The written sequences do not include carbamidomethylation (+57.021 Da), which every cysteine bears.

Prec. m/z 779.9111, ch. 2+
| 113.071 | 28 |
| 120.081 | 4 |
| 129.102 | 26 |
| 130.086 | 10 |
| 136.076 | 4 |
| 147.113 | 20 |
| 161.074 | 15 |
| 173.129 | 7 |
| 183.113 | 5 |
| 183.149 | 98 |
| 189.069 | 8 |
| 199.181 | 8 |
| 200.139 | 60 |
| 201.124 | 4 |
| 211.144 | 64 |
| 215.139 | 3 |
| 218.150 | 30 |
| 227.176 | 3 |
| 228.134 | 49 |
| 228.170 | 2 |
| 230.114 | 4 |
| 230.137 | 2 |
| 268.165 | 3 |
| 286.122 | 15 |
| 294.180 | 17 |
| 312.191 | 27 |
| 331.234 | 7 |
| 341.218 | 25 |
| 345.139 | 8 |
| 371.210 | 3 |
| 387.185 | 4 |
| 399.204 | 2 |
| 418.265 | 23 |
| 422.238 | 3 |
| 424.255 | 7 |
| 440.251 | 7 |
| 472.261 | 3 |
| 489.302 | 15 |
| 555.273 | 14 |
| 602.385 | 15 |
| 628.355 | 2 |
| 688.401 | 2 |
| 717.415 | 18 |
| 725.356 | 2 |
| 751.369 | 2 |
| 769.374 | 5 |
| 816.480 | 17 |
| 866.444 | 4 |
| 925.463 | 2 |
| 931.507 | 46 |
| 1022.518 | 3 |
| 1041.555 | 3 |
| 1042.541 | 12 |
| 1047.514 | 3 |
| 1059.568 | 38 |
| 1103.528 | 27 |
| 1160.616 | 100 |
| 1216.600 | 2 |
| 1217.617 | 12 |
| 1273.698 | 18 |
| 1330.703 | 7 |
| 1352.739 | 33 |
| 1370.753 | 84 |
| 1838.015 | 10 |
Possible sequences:
1) GMPLTQDVDLASIAK (0.99)
Molecular formula: C67H115N17O23S; Bonds covered: 13 of 14; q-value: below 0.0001; Organism: Nitrososphaera viennensis
Peaks accounted for: 129.102 is y1-H2O+ | 130.086 is y1-NH3+ | 147.113 is y1+ | 161.074 is a2+ | 183.149 is int(PL-CO) | 189.069 is b2+ | 200.139 is y2-H2O+ | 201.124 is y2-NH3+ | 211.144 is int(PL) | 215.139 is int(LT) | 218.150 is y2+ | 230.114 is int(TQ) | 286.122 is b3+ | 294.180 is int(PLT-H2O) | 312.191 is int(PLT) | 331.234 is y3+ | 345.139 is int(TQD) | 371.210 is a4+ | 387.185 is int(DLAS) | 399.204 is b4+ | 418.265 is y4+ | 440.251 is int(PLTQ) | 489.302 is y5+ | 555.273 is int(PLTQD) | 602.385 is y6+ | 717.415 is y7+ | 816.480 is y8+ | 931.507 is y9+ | 1041.555 is y10-H2O+ | 1042.541 is y10-NH3+ | 1059.568 is y10+ | 1160.616 is y11+ | 1273.698 is y12+ | 1352.739 is y13-H2O+ | 1370.753 is y13+

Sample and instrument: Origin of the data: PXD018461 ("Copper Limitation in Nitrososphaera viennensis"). Sample species: Nitrososphaera viennensis EN76. Conditions of this sample: strain: EN76; material: cells; treatment: copper limitation (TETA chelator); time: 13 days; extract: TRIzol protein extract. For digestion, trypsin was used. Recorded on Q Exactive Plus. The peak lists were processed by MaxQuant, which moves fragments of known charge to their 1+ m/z.